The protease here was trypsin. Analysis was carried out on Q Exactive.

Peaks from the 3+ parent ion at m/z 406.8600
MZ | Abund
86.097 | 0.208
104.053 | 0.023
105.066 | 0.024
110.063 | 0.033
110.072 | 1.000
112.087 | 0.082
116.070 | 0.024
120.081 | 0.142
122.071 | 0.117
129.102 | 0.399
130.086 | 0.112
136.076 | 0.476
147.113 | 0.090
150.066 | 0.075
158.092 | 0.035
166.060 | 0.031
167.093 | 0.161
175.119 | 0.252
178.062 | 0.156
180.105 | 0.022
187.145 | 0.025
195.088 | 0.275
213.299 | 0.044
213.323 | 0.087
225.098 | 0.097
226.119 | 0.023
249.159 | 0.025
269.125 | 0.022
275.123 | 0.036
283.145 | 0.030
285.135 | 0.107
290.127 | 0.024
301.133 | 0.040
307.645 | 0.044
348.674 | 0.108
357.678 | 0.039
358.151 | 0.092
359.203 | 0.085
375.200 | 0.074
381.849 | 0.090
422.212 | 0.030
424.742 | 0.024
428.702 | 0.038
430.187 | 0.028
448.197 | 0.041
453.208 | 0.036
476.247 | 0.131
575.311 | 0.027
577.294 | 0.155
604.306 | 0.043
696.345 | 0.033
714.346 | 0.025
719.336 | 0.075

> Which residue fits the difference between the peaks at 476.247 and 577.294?
Observed difference: 101.047. Matching residue: threonine (T). Residue mass: 101.048.

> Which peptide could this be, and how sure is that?
GHYFHTTAER, 99%

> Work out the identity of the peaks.
y1: 175.119
y3: 375.200
y4: 476.247
y5: 577.294
y6: 714.346
y6++: 357.678
b2: 195.088
b3: 358.151
y1-NH3: 158.092
y6-H2O: 696.345
y6-H2O++: 348.674
y7-H2O++: 422.212
a2: 167.093
int FH: 285.135
int HYF: 448.197
imm H: 110.072
imm R-NH3: 112.087
imm F: 120.081
imm Y: 136.076